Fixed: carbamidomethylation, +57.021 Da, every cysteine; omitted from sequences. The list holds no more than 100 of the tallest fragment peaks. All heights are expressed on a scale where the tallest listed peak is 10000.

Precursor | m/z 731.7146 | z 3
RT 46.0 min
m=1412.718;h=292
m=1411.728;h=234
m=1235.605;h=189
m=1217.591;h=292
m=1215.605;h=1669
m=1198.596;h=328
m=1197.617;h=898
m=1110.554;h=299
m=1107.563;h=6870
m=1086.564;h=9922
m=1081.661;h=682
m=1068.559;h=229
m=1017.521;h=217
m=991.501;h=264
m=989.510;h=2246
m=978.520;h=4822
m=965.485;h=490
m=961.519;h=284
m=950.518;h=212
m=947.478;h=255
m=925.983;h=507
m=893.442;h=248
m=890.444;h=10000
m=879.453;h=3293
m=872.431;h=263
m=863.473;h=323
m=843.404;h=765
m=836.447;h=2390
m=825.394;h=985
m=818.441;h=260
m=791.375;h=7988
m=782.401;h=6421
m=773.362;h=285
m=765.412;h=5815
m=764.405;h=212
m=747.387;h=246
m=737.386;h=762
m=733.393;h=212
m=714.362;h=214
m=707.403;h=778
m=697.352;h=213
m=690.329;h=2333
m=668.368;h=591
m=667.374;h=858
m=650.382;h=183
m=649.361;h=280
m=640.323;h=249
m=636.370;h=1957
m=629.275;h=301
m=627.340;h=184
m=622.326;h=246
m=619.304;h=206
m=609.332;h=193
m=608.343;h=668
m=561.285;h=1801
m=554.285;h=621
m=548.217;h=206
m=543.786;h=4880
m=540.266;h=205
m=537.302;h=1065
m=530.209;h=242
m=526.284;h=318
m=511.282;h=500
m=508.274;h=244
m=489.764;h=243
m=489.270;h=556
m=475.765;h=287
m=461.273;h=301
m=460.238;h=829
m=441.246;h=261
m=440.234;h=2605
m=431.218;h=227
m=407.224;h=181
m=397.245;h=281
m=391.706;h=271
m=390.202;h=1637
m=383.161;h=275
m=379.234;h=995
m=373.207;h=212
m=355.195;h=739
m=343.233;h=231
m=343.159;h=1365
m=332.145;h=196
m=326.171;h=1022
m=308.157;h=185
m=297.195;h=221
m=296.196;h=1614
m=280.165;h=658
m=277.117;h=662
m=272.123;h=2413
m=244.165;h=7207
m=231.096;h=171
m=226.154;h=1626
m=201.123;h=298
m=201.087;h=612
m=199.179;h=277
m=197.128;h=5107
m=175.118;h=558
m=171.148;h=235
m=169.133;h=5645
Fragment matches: 169.133 int(PV-CO) | 197.128 int(PV) | 201.087 int(AE) | 201.123 int(VT) | 226.154 y2-H2O | 231.096 int(TE) | 244.165 y2 | 272.123 b3 | 296.196 int(PVV) | 308.157 int(PVE-H2O) | 326.171 int(PVE) | 332.145 int(TET) | 343.159 b4 | 355.195 y3-H2O | 373.207 y3 | 391.706 b8(2+) | 397.245 int(PVVT) | 440.234 b9(2+) | 460.238 y4 | 489.764 b10(2+) | 526.284 int(PVVTE) | 537.302 int(PKVDP) | 543.786 y10(2+) | 554.285 b11(2+) | 561.285 y5 | 636.370 int(PKVDPV) | 649.361 b7-H2O | 667.374 b7 | 690.329 y6 | 773.362 y7-H2O | 782.401 b8 | 791.375 y7 | 872.431 y8-H2O | 879.453 b9 | 890.444 y8 | 925.983 y17(2+) | 978.520 b10 | 989.510 y9 | 1017.521 y19-NH3(2+) | 1068.559 y10-H2O | 1086.564 y10 | 1107.563 b11 | 1215.605 y11 | 1411.728 y13
Interpretation: AAEAPKVDPVEPVVTETSEPK, 0.99
Modifications: none
Formula: C96H157N23O35
Error: +0.3 ppm
Matched intensity: 77%
Bond coverage: 15 of 20
Source protein: Triadin (A0A7M7QSD6)
Taxon: Nasonia vitripennis
Order taken from the database: A1-E3, P5-V7, P20-K21

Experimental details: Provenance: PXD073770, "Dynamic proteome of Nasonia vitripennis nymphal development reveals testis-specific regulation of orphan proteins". Sample source (organism): Nasonia vitripennis. Proteolytic enzyme: trypsin. Note that the instrument was Q Exactive HF.